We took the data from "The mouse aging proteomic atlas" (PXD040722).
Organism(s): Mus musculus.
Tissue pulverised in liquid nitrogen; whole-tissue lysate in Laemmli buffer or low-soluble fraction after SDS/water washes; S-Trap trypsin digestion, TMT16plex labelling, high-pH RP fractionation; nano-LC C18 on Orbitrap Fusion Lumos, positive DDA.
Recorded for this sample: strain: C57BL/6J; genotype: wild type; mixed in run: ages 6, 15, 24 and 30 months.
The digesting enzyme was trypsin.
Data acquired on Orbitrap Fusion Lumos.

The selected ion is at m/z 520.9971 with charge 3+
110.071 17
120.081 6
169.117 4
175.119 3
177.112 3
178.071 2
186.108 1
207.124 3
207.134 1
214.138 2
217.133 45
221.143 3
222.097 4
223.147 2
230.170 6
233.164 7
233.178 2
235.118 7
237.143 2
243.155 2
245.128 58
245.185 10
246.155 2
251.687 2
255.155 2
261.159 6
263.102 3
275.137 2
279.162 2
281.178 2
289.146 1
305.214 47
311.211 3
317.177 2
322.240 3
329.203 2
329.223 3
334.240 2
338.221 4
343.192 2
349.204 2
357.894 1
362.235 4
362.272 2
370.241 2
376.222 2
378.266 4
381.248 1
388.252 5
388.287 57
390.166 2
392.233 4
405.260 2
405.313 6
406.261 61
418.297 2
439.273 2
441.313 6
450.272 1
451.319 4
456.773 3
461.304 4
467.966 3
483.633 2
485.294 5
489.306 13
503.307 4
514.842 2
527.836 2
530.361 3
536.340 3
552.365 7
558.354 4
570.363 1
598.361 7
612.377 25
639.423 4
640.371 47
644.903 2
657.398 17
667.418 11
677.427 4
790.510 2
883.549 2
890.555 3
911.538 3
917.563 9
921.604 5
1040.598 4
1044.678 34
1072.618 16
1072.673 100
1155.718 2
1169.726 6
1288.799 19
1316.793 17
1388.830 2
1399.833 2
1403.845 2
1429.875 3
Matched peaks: 110.071 [Imm-H], 120.081 [Imm-F], 245.185 [y2], 305.214 [cleaved tag], 378.266 [a1], 406.261 [b1], 461.304 [y5++], 489.306 [y4], 527.836 [b4-H2O++], 612.377 [a3], 640.371 [b3], 667.418 [internal PHK(+304.21)], 677.427 [internal K(+304.21)PF], 790.510 [internal K(+304.21)PFL], 911.538 [internal PHK(+304.21)PF], 921.604 [y5], 1044.678 [a4], 1072.673 [b4], 1155.718 [y7], 1169.726 [b5], 1288.799 [a6], 1316.793 [b6], 1429.875 [b7]
Assignment: (+304.21)-TPHK(+304.21)PFLL - 99%
PTMs: a TMTpro tag on the N-terminus and a TMTpro tag on K4 | Chemical formula: C63[13C]14H123N13[15N]4O16 | Calculated monoisotopic mass: 1559.9685 Da | Mass error: +0.6 ppm | Share of listed intensity explained: 52% | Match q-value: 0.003 | Source protein: Long-chain fatty acid transport protein 2 (Slc27a2, O35488) | Observed mass: 1559.969 Da | Peptide ends: one end was not made by the enzyme